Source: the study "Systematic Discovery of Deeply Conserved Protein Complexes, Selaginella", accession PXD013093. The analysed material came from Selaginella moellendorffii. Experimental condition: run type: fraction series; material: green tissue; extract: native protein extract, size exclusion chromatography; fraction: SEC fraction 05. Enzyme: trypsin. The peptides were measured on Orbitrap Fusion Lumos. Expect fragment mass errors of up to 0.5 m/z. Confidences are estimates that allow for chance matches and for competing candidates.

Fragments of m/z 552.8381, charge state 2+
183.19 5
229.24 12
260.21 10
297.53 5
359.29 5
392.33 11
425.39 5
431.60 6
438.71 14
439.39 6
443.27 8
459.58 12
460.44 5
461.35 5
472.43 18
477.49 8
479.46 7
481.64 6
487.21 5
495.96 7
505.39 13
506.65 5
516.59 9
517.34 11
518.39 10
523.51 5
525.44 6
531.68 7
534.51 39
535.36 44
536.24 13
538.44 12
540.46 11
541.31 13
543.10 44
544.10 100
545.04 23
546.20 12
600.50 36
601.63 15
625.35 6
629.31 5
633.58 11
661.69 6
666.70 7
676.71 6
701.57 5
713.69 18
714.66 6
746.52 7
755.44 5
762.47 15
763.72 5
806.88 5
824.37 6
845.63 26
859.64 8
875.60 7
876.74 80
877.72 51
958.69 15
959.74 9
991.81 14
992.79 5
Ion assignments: b2 at 229.24, y2 at 260.21, y3 at 359.29, b3 at 392.33, y4 at 472.43, b4 at 505.39, precursor-H2O++ at 544.10, y5 at 600.50, y5 isotope at 601.63, b5 at 633.58, y6 at 713.69, y6 isotope at 714.66, b6 at 746.52, b7 at 845.63, y7-NH3 at 859.64, y7 at 876.74, y7 isotope at 877.72, b8 at 958.69, b8 isotope at 959.74, y8 at 991.81, y8 isotope at 992.79
Likeliest peptide: LDYLQLVLK [almost certain]
PTMs: none
Theoretical neutral mass: 1103.6590 Da
Error: +2.4 ppm
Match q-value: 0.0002
Neutral mass: 1103.662 Da
Order taken from the database: none